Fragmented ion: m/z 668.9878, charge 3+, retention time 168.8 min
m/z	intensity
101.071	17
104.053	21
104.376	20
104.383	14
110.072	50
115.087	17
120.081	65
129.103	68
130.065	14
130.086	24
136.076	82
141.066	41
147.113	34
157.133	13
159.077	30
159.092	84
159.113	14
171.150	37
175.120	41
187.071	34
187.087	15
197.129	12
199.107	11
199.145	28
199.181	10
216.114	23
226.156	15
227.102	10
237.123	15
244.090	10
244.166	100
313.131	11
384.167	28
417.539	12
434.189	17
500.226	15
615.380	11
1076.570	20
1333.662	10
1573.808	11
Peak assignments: M immonium = 104.05 | H immonium = 110.07 | y1-H2O+ = 129.10 | y1-NH3+ = 130.09 | Y immonium = 136.08 | y1+ = 147.11 | a2+ = 159.08 | W immonium = 159.09 | b2+ = 187.07 | y2-H2O+ = 226.16 | b3+ = 244.09 | y2+ = 244.17 | y10+ = 1076.57
Possible sequences:
  ADGWYGAAHGIMTTDTLPK 90%
PTMs: none
Calculated mass: 2003.9411 Da
Precursor error: +0.2 ppm
Explained intensity: 52%
Cleavages seen: 5 of 18
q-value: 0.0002
Source protein: Arginine biosynthesis bifunctional protein ArgJ (argJ, Q7WF54)
Organism: Bordetella bronchiseptica
Stretches of unproven order: A1-D2, W4-H9, G10-L17

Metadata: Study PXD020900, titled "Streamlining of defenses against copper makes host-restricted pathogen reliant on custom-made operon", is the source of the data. The sample was prepared from Bordetella bronchiseptica. Sample details: material: cells; medium: Stainer-Scholte medium. Proteins were cut into peptides with trypsin. The instrument was Q Exactive.